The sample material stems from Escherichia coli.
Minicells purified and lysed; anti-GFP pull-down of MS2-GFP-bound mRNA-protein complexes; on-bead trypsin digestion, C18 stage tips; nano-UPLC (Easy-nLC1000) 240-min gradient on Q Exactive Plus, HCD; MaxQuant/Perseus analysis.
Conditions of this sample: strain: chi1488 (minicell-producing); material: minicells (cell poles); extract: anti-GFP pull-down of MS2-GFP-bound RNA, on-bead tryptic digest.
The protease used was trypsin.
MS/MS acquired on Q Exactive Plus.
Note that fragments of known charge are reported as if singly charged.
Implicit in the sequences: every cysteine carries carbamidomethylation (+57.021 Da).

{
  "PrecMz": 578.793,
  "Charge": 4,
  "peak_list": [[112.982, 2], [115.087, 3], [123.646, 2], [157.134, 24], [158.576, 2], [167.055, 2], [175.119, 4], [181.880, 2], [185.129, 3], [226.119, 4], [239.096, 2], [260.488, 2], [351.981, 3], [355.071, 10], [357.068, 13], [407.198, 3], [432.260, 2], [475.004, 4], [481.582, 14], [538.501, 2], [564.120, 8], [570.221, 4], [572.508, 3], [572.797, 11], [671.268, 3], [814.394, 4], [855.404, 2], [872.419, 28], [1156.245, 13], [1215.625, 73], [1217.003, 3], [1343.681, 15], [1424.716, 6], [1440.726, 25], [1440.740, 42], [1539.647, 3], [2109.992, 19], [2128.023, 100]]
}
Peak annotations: 157.134 -> a2; 175.119 -> y1; 185.129 -> b2; 226.119 -> internal PQ; 407.198 -> y6-NH3²⁺; 432.260 -> y3; 572.797 -> y9²⁺; 855.404 -> b8-NH3; 872.419 -> b8; 1215.625 -> y10; 1343.681 -> y11; 1440.740 -> y12; 2128.023 -> y18
Peptide call: ALSTRNDNPQAASRPWDKER
Estimated confidence: good
Competing matches: none
PTMs: none
Chemical formula: C96H154N34O33
Backbone bonds with an ion: 7 of 19
Protein match: 3-oxoacyl-[acyl-carrier-protein] synthase 2 (fabF, P0AAI7)
Position in protein: 208-227